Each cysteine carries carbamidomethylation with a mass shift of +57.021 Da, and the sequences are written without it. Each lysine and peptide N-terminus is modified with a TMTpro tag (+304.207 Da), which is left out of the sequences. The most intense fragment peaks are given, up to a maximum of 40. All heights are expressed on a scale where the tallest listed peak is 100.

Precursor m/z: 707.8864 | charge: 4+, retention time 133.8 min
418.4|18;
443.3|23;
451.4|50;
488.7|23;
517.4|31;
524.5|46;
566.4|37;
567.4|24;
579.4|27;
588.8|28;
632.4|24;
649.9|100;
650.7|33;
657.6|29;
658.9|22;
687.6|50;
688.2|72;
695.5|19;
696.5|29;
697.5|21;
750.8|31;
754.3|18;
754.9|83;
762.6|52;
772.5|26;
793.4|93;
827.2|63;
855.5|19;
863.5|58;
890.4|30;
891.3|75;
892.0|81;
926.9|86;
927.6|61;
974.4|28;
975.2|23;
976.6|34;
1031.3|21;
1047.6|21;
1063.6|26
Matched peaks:
926.9: y13^2
892.0: y12^2
827.2: y11^2 or b12^2
863.5: b5
762.6: y10^2
451.4: y1
976.6: b6
750.8: b17^3
517.4: b2
657.6: y8^2
579.4: y2
1063.6: y6
632.4: b3
658.9: b15^3
1047.6: b7
855.5: y4
418.4: b1
Leading candidate: LVN[+0.9840]ACLAEELPHIHAFEQK
Conf.: 98%
PTMs: deamidation on N3 | Error: -0.8 ppm | Taxon: Homo sapiens | Observed mass: 2827.516 Da | Residues whose order the peaks leave open: A4-C5, L10-P11, H12-I13, H14-A15, F16-E17

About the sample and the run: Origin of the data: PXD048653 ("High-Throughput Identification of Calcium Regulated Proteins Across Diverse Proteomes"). The sample originates from Homo sapiens. Experimental condition: strain: HEK293T; material: cell lysate, soluble fraction after heating; treatment: thermal gradient 42-62 °C (PISA); fraction: 3. Digestion protease: trypsin. The fragmentation method was CID, and the measurements were made on Orbitrap Eclipse. Fragment m/z values are accurate only to about 0.5.